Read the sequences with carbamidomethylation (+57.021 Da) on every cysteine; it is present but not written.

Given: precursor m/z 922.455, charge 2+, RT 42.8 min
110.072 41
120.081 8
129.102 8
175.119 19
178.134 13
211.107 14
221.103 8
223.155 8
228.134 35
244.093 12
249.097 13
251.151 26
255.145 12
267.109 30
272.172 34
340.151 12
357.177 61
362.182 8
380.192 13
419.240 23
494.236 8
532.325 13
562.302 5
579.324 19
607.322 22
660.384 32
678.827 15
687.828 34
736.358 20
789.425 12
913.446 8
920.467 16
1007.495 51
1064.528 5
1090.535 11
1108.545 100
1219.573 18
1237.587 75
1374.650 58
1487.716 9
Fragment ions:
m/z 1108.545: y9
m/z 1237.587: y10
m/z 357.177: b3
m/z 1374.650: y11
m/z 1007.495: y8
m/z 110.072: immonium H
m/z 228.134: b2
m/z 687.828: y11++
m/z 272.172: y2
m/z 660.384: y5
m/z 267.109: int HE
m/z 251.151: int LH
m/z 419.240: y3
m/z 607.322: b5
m/z 736.358: b6
m/z 175.119: y1
m/z 579.324: a5
m/z 1219.573: y10-H2O
m/z 920.467: y7
m/z 678.827: y11-H2O++
m/z 211.107: b2-NH3
m/z 249.097: int HE-H2O
m/z 532.325: y4
m/z 380.192: int ELH
m/z 255.145: y2-NH3
m/z 789.425: y6
m/z 244.093: int NE
m/z 340.151: b3-NH3
m/z 1090.535: y9-H2O
m/z 223.155: int LH-CO
m/z 913.446: p-H2O++
m/z 494.236: int NELH
m/z 120.081: immonium F
m/z 362.182: int ELH-H2O
Assignment: LNELHETSMEQLFPR
Assignment confidence: firm, 99%
Mods: none
Chemical formula: C80H126N22O26S
Theoretical neutral mass: 1842.8934 Da
Cleavages seen: 13 of 14
From protein: Mitogen-activated protein kinase kinase kinase kinase 3 (MAP4K3, Q8IVH8)
Position in protein: 588-602

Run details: Origin (species): Homo sapiens. Ion dissociation was performed by HCD.